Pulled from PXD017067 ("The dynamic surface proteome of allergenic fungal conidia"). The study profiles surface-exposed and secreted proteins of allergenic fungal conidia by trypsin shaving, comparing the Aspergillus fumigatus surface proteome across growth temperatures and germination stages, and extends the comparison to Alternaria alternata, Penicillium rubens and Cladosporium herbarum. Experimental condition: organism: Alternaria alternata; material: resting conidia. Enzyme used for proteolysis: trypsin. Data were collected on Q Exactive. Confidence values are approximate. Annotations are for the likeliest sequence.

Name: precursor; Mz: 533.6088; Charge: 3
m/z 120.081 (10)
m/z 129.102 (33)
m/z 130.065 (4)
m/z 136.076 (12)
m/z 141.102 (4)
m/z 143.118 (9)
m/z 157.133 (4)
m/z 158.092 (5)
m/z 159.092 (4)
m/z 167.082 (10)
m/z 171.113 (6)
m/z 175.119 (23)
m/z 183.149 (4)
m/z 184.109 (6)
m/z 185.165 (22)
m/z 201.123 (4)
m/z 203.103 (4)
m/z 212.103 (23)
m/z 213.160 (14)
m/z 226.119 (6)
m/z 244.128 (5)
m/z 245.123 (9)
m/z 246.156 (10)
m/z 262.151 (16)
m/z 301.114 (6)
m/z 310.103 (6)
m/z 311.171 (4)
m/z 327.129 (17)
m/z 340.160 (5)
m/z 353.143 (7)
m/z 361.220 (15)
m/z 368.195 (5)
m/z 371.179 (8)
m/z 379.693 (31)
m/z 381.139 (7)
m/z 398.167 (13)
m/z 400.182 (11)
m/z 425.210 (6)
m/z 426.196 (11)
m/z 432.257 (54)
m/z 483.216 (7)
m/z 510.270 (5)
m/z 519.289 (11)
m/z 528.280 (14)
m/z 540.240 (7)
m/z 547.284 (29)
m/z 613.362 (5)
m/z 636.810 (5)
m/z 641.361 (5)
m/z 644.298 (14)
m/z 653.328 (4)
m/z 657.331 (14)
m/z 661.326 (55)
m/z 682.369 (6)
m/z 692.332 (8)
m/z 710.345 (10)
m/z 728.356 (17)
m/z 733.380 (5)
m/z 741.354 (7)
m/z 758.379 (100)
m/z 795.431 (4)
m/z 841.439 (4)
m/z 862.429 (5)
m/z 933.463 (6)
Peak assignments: y1 +R = 175.119; y2 +S = 262.151; y3 +V = 361.220; y4 +A = 432.257; y5 +D = 547.284; y6 +N = 661.326; y7 +P = 758.379; y7^2 = 379.693; b8 = 728.356; b9 +I = 841.439; y1-NH3 = 158.092; y2-NH3 = 245.123; y6-NH3 = 644.298; y7-NH3 = 741.354; y7-NH3^2 = 371.179; b3-H2O = 311.171; b4-H2O = 426.196; b5-H2O = 483.216; b7-H2O = 653.328; b8-H2O = 710.345; internal-GL-CO = 143.118; internal-GL = 171.113; internal-PN-CO = 184.109; internal-PN = 212.103; internal-KD = 244.128; internal-NDA = 301.114; internal-PND = 327.129; internal-PNDA = 398.167; internal-NDAV = 400.182
Candidate: EAKDGLGGIPNDAVSR
Estimated confidence: 99%
Mods: none | Chemical formula: C66H111N21O25 | Share of listed intensity explained: 65% | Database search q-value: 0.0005 | Source protein: Uncharacterized protein (AA0117_g7294, A0A177DGM9) | Observed mass: 1597.805 Da | Order not fixed by the main ion series: E1-G8